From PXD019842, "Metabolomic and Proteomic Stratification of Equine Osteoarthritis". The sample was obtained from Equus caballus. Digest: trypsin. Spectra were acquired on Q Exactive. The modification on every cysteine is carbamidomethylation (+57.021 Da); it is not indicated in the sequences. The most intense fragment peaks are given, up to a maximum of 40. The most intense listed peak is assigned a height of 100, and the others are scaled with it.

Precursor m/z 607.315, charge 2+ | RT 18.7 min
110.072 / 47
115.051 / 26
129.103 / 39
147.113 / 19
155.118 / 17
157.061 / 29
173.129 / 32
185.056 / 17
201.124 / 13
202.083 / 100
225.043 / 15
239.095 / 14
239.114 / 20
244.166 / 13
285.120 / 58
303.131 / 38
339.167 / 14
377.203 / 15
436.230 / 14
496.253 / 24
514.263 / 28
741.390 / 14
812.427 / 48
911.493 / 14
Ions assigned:
202.08	b2
285.12	b3-H2O
812.43	y7
110.07	imm. H
129.10	y1-H2O
303.13	b3
173.13	TV-CO internal
514.26	y4
496.25	y4-H2O
239.11	HT internal
147.11	y1
185.06	b2-NH3
377.20	y3
436.23	ANLH internal
741.39	y6
911.49	y8
201.12	TV internal
ID: SNTVANLHTEK
Reliability: 99%
Could also be: none
Chemical formula: C50H84N16O19
Share of listed intensity explained: 81%
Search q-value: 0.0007
Order not fixed by the main ion series: S1-N2, N6-L7, T9-E10